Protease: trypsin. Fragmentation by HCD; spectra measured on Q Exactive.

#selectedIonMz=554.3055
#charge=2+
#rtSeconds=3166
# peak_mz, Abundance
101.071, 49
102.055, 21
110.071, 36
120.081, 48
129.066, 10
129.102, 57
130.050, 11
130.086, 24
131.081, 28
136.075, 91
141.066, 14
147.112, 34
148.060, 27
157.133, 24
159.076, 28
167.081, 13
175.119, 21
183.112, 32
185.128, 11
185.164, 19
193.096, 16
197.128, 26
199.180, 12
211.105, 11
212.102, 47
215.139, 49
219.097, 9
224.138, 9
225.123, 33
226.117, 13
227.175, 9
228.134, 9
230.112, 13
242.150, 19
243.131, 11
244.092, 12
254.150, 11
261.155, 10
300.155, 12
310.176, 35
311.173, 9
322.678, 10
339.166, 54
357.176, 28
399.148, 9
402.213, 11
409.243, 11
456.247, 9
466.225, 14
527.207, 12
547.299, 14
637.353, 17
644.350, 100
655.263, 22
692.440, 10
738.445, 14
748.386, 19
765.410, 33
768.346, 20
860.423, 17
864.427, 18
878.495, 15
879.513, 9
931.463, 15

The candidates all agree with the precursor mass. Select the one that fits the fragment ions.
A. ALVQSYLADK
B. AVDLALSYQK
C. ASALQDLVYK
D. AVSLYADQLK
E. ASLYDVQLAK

C (ASALQDLVYK). Matched ions (b and y): 2 for A, 1 for B, 8 for C, 1 for D and 2 for E.

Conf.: 99%
Matched peaks: 136.075 [imm Y]; 129.102 [y1-H2O]; 101.071 [imm Q]; 212.102 [b3-H2O]; 310.176 [y2]; 147.112 [y1]; 765.410 [y6]; 131.081 [a2]; 159.076 [b2]; 357.176 [LQD internal]; 130.086 [y1-NH3]; 748.386 [y6-NH3]; 637.353 [y5]; 878.495 [y7]; 141.066 [b2-H2O]; 230.112 [b3]; 409.243 [y3]; 456.247 [QDLV internal]